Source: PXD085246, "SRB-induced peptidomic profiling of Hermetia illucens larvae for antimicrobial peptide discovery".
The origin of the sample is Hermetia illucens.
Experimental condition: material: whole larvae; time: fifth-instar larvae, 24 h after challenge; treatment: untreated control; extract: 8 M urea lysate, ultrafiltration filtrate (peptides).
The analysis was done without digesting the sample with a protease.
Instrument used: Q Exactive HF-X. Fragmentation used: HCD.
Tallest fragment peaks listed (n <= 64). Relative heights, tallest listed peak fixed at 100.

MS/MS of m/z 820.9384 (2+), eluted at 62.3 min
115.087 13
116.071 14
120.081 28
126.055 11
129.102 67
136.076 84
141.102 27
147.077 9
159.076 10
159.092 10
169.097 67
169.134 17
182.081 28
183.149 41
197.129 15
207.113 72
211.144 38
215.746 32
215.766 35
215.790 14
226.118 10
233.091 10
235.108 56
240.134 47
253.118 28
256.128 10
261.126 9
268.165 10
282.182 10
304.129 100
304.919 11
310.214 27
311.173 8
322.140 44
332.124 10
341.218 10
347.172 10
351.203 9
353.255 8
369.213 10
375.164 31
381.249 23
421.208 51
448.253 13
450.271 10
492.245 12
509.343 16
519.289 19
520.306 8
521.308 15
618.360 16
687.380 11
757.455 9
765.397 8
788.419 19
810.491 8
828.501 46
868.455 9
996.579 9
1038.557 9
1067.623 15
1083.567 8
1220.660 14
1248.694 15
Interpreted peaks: 182.081 [y1]; 253.118 [y2]; 421.208 [y4]; 492.245 [y5]; 868.455 [y8]; 1038.557 [y10]; 1248.694 [y12]; 235.108 [b2]; 322.140 [b3]; 1220.660 [b12]; 304.129 [b3-H2O]; 375.164 [b4-H2O]; 207.113 [a2]; 240.134 [APA internal]; 256.128 [SAP internal]; 282.182 [API internal]; 310.214 [PIV internal]; 311.173 [APAA internal]; 369.213 [SAPI internal]; 381.249 [APIV internal]; 448.253 [AKTF internal]; 509.343 [PIVAK internal]; 120.081 [immonium F]; 136.076 [immonium Y]
Leading candidate: AYSAPIVAKTFAPAAY, 0.99
Modifications: none; Elemental formula: C79H117N17O21; Theoretical neutral mass: 1639.8610 Da; Matched intensity: 51%; Bond coverage: 9 of 15; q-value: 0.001; From protein: Cuticle protein (HERILL_LOCUS7061, A0A7R8YVU3); Protein positions: 158-173